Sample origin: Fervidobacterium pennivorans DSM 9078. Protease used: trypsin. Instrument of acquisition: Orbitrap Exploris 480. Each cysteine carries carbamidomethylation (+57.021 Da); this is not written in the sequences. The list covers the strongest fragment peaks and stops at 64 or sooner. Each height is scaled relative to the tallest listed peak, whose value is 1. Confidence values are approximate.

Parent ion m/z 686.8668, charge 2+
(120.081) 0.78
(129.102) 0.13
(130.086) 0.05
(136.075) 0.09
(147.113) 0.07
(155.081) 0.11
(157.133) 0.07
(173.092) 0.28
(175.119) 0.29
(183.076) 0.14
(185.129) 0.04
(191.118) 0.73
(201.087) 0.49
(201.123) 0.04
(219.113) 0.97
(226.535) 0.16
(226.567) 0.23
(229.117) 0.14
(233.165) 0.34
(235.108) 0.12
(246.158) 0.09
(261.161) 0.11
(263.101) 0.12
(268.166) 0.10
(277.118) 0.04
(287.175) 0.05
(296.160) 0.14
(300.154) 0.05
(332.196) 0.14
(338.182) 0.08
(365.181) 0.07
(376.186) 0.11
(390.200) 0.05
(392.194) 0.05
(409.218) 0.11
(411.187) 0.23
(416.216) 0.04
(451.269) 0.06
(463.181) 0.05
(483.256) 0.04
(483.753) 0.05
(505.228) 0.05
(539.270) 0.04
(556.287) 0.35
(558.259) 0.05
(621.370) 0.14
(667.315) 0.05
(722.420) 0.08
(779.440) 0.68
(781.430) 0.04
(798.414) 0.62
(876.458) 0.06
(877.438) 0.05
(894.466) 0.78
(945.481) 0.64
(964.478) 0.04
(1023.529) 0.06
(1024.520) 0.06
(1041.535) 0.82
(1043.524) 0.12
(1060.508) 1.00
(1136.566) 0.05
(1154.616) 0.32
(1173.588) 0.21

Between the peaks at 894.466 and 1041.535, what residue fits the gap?
A gap of 147.069 fits phenylalanine (F), residue mass 147.068.

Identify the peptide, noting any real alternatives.
AFLFDGTGLLYR
How sure: 99%

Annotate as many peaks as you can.
219.113 = b2 | 1041.535 = y9 | 894.466 = y8 | 120.081 = imm F | 191.118 = a2 | 779.440 = y7 | 233.165 = FL-CO internal | 1154.616 = y10 | 175.119 = y1 | 621.370 = y5 | 332.196 = b3 | 235.108 = FD-CO internal | 263.101 = FD internal | 376.186 = LFD internal | 261.161 = FL internal | 136.075 = imm Y | 338.182 = y2 | 722.420 = y6 | 1023.529 = y9-H2O | 451.269 = y3 | 876.458 = y8-H2O | 877.438 = y8-NH3

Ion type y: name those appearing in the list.
y1, y2, y3, y5, y6, y7, y8, y9 and y10.